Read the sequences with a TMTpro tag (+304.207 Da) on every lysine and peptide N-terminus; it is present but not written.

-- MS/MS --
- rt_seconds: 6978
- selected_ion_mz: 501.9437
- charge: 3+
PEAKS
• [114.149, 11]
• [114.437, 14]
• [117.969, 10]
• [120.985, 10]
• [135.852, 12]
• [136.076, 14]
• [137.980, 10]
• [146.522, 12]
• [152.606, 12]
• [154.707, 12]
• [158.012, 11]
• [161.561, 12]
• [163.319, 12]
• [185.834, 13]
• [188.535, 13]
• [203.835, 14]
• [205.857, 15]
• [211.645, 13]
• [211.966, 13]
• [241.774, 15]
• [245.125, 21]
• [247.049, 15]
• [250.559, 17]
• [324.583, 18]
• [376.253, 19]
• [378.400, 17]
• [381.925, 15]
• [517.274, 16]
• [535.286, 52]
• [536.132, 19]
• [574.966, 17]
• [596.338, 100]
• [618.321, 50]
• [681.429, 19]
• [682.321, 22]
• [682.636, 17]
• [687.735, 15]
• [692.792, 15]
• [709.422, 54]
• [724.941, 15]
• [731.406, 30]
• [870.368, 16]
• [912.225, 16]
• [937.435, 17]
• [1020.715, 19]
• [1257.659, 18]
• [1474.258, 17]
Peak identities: 535.29 -> y5, 682.32 -> y6, 376.25 -> b1, 596.34 -> b3, 709.42 -> b4, 245.13 -> y2-NH3, 517.27 -> y5-H2O, 618.32 -> y6-CH4SO, 731.41 -> y7-CH4SO, 681.43 -> a4, 136.08 -> immonium Y
Interpretation: AYGILM(+15.99)ATTSR
Probability correct: 99%
Could also be: none
Mods: oxidation on M6 | Calculated monoisotopic mass: 1502.8088 Da | Mass error: +0.3 ppm | Source protein: Neurexin-1 (Nrxn1, Q9CS84) | Position in protein: 758-768 | Taxon: Mus musculus | Neutral mass: 1502.809 Da | Order not fixed by the main ion series: Y2-G3, A7-R11

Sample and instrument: The sample is from Mus musculus. Sample conditions: strain: Ts65Dn x B6C3F1 offspring; material: cerebral cortex synaptic fraction; extract: Triton-insoluble synaptic fraction. The proteins were cleaved with trypsin. Spectrometer: Orbitrap Fusion.